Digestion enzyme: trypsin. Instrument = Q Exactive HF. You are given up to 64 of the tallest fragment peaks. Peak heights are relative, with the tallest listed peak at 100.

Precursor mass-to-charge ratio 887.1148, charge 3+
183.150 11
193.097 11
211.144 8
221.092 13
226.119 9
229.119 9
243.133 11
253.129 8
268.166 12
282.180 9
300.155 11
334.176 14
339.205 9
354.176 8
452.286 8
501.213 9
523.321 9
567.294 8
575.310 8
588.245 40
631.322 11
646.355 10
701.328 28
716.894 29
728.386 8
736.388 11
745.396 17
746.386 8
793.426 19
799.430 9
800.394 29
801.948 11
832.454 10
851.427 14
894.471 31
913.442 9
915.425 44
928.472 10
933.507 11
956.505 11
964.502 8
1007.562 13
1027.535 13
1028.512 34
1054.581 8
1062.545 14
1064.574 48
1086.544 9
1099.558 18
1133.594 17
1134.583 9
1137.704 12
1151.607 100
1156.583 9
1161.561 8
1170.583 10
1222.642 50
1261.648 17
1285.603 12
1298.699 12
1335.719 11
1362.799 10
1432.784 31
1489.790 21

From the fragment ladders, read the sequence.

The uncharged mass of the precursor at m/z 887.1148 (3+) is 2658.323 Da.

Start at 19.018 (water plus a proton) and follow the y series from the C-terminus:
y2 253.129: +234.111 = a gap that fits A + Y, or F + S, or H + P (order open)
y3 354.176: +101.047 = T
y4 501.213: +147.037 = M(+15.99)
y5 588.245: +87.032 = S
y6 701.328: +113.083 = L/I
y7 800.394: +99.066 = V
y8 915.425: +115.031 = D
y9 1028.512: +113.087 = L/I
y10 1099.558: +71.046 = A
y11 1170.583: +71.025 = A
y12 1285.603: +115.020 = D
From the final y ion to the whole peptide (MH+): 1373.73 = an unread stretch

b series, reading in from the N-terminus, initial value a proton (1.007):
b2 221.092: +220.085 = a gap that fits G + Y (order open)
b3 334.176: +113.084 = L/I
b? 832.454: +498.278 = an unread stretch
b? 933.507: +101.053 = T
b? 1062.545: +129.038 = E
b? 1133.594: +71.049 = A
b? 1261.648: +128.054 = Q

From b 1261.648, y 1285.603 and the neutral mass: 113.09 = L/I

Result: (220.085 Da)L(498.278 Da)TEAQLDAALDVLSM(ox)T(234.111 Da), incomplete where a mass is shown. Read L as L or I.

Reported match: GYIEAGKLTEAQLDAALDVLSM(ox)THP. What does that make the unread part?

GY weighs 220.085, for the gap of 220.085.
EAGKL weighs 498.280, for the gap of 498.278.
HP weighs 234.112, for the gap of 234.111.
Its calculated mass is 2658.321 Da, and the precursor gives 2658.323.

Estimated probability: 0.99
Assigned peaks: 915.425 (y8), 588.245 (y5), 1028.512 (y9), 800.394 (y7), 701.328 (y6), 1099.558 (y10), 1261.648 (b12), 1133.594 (b11), 1062.545 (b10), 851.427 (y8-CH4SO), 334.176 (b3), 1027.535 (b20-H2O^2+), 221.092 (b2), 1285.603 (y12), 631.322 (b12^2+), 193.097 (a2), 933.507 (b9), 300.155 (internal LDA), 1170.583 (y11), 832.454 (b8), 501.213 (y4), 253.129 (y2), 354.176 (y3), 567.294 (b11^2+)